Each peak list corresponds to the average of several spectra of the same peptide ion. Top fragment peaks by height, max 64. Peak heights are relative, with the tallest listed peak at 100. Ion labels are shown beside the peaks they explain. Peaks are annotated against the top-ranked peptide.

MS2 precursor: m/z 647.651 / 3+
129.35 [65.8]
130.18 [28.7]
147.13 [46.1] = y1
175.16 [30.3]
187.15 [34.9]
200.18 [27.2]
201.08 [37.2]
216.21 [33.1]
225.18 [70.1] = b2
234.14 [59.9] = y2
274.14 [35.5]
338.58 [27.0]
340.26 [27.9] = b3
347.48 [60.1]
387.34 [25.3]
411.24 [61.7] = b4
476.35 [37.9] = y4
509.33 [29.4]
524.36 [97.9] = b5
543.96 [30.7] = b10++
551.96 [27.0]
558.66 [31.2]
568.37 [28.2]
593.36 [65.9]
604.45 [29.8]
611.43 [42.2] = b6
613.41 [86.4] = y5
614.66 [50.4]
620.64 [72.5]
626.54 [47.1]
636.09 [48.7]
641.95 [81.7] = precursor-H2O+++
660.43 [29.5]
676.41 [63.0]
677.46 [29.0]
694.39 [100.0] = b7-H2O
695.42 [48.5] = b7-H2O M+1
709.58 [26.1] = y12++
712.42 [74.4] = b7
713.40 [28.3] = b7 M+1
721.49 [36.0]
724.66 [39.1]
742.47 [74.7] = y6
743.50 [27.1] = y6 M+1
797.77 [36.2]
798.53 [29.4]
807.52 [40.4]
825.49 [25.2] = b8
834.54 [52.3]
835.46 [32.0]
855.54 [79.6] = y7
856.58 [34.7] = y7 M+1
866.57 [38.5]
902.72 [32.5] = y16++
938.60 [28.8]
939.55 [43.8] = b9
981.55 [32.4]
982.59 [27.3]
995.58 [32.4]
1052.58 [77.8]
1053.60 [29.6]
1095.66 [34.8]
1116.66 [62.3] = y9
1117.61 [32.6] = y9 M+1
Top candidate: HSDALSTINM[Oxidation]LEHELSK
Probability: 99%
Modified residues: oxidation on M10 | Calculated mass: 1939.9309 Da | Order not fixed by the main ion series: E14-L15

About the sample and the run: Sample species: Zea mays. How were the ions fragmented? By HCD. Fragment masses are of low resolution, good to about 0.5 m/z.